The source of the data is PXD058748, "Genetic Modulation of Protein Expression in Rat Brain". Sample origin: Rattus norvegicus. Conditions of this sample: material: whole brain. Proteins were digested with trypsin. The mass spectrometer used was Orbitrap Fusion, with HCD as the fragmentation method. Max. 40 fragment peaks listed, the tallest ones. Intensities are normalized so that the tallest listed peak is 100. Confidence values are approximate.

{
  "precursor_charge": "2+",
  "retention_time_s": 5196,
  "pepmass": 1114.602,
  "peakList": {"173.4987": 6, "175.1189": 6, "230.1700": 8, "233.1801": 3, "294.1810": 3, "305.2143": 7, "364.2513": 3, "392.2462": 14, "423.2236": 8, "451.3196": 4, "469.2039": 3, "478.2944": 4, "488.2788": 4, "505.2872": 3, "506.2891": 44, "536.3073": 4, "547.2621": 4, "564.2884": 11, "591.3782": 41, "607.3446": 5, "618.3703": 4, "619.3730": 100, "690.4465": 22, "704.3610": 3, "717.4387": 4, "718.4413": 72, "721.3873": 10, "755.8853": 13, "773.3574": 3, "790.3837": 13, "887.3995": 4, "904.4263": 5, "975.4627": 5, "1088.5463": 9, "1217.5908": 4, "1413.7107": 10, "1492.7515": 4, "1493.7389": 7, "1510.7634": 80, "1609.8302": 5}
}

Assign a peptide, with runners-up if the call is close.
[TMTpro]-SNLVPPVELANPENQFR (high, 99%)

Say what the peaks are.
* 175.1189 = y1
* 294.1810 = internal-VPP
* 305.2143 = cleaved tag
* 364.2513 = a1
* 392.2462 = b1
* 423.2236 = internal-PPVE
* 469.2039 = internal-PENQ
* 478.2944 = a2
* 488.2788 = b2-H2O
* 506.2891 = b2
* 536.3073 = internal-PPVEL
* 547.2621 = y4-NH3
* 564.2884 = y4
* 591.3782 = a3
* 607.3446 = internal-PPVELA
* 619.3730 = b3
* 690.4465 = a4
* 718.4413 = b4
* 755.8853 = y13 2+
* 773.3574 = y6-NH3
* 790.3837 = y6
* 887.3995 = y7-NH3
* 904.4263 = y7
* 975.4627 = y8
* 1088.5463 = y9
* 1217.5908 = y10
* 1413.7107 = y12
* 1492.7515 = y13-H2O
* 1493.7389 = y13-NH3
* 1510.7634 = y13
* 1609.8302 = y14

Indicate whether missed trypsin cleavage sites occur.
Zero missed sites.

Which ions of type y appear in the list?
y1, y4, y6, y7, y8, y9, y10, y12, y13 and y14.